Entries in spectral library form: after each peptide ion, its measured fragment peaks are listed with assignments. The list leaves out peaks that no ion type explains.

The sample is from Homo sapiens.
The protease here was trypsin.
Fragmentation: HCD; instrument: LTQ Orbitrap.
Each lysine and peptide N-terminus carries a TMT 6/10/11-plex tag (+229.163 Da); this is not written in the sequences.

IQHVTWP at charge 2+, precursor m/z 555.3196
110.071 728 imm(H)
116.071 265 y1
159.092 519 imm(W)
183.113 16 int VT-H2O
201.124 29 int VT
230.171 145 whole tag
237.135 28 int HV
260.140 135 int TW-CO
266.125 18 int QH
288.134 58 int TW
302.151 45 y2
315.260 66 a1
343.255 225 b1
354.224 65 b4++
395.743 232 b5-H2O++
404.748 120 b5++
443.318 56 a2
471.313 999 b2
580.378 253 a3
608.373 779 b3
679.446 72 a4
707.441 120 b4
780.490 25 a5
790.477 54 b5-H2O
808.490 45 b5
Probability: 99%

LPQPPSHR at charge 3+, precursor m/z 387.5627
110.071 198 imm(H)
112.087 67 imm(R-NH3)
158.092 101 y1-NH3
175.119 467 y1
225.099 53 int SH
226.119 21 int PQ
230.170 377 whole tag
248.635 40 y4++
295.152 37 y2-NH3
297.161 30 y5++
312.178 39 y2
315.259 169 a1
343.254 999 b1
382.183 30 y3-NH3
399.210 62 y3
440.307 40 b2
478.252 27 y4-H2O
479.236 51 y4-NH3
496.263 380 y4
540.371 68 a3
568.366 116 b3
576.292 24 y5-NH3
593.316 175 y5
Probability: 99%

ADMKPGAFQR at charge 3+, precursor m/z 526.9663
112.087 107 imm(R-NH3)
120.081 255 imm(F)
158.093 104 y1-NH3
175.119 472 y1
226.119 104 int PGA
230.170 999 whole tag
273.212 119 a1
286.152 71 y2-NH3
301.208 109 b1
373.188 44 int PGAF
416.235 297 b2
452.770 213 b4++
529.808 181 b6++
547.275 50 b3
565.329 177 b7++
582.331 95 y8++
658.333 81 y6-NH3
675.357 260 y6
Probability: 99%

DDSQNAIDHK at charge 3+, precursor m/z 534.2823
110.071 623 imm(H)
158.092 71 int NA-CO
186.087 86 int NA
225.098 85 int DH-CO
230.170 969 whole tag
253.094 116 int DH
257.171 515 y2++
314.684 223 y3++
345.199 93 b1
371.228 64 y4++
376.276 999 y1
460.224 491 b2
513.335 936 y2
519.261 86 a3
529.246 118 b3-H2O
547.256 445 b3
610.354 57 y3-H2O
628.362 404 y3
647.319 210 a4
657.307 53 b4-H2O
675.314 812 b4
741.446 76 y4
761.361 136 a5
772.332 78 b5-NH3
789.357 643 b5
832.397 178 a6
843.367 71 b6-NH3
860.393 257 b6
1088.510 77 b8
Probability: 99%

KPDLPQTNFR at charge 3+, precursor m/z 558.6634
112.087 33 imm(R-NH3)
120.081 137 imm(F)
158.093 63 y1-NH3
175.119 229 y1
213.088 101 int PD
216.099 32 int TN
226.119 111 int PQ
230.170 632 whole tag
294.218 112 b1++
305.162 56 y2-NH3
309.157 38 int PQT-H2O
322.188 30 y2
327.167 27 int PQT
381.698 39 y6++
400.258 999 b3++
419.204 47 y3-NH3
441.208 35 int PQTN
456.800 188 b4++
505.328 50 b5++
537.279 75 y4
552.992 46 p-NH3+++
569.356 97 b6++
587.429 63 b1
610.874 43 b7-H2O++
619.879 27 b7++
648.314 27 y5-NH3
665.338 72 y5
745.363 47 y6-NH3
762.390 327 y6
799.506 107 b3
857.462 38 y7-H2O
858.452 30 y7-NH3
875.474 440 y7
990.498 41 y8
1070.530 28 y9-NH3
1087.554 336 y9
Probability: 99%